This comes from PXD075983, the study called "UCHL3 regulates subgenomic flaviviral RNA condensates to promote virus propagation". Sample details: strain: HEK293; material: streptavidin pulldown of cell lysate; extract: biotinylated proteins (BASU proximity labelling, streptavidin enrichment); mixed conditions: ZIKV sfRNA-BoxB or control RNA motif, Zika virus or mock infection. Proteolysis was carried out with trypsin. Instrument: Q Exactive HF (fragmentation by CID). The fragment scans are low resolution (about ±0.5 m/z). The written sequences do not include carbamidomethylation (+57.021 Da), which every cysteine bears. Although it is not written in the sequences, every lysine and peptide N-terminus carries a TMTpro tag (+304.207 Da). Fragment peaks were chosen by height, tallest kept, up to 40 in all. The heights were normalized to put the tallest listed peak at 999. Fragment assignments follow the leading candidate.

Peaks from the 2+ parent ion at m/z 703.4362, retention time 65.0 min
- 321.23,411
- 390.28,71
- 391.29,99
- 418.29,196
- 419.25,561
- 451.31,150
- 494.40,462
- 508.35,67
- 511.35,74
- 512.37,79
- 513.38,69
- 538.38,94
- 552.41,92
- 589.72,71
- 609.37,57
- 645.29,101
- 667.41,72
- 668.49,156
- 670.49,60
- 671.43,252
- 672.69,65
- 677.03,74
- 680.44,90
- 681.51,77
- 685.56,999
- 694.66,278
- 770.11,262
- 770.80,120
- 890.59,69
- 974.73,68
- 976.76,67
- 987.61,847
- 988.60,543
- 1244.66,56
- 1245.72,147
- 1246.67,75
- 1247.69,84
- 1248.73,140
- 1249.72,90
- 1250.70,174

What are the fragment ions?
451.31: y(1)+ +K
552.41: y(2)+ +T
680.44: y(3)+ +Q
890.59: y(5)+ +PI
987.61: y(6)+ +P
494.40: y(6)++
419.25: b(1)+ +N
391.29: a(1)+
694.66: p-H2O++
988.60: y(6)+ 13C

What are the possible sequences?
NPPIQTK - almost certain

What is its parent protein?
Arachidonate 12-lipoxygenase, 12R-type (ALOX12B, O75342), residues 601 to 607.

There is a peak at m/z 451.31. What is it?
m/z 451.31 = y(1)+; the last residue (K), charge 1+.

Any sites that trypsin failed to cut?
No, none.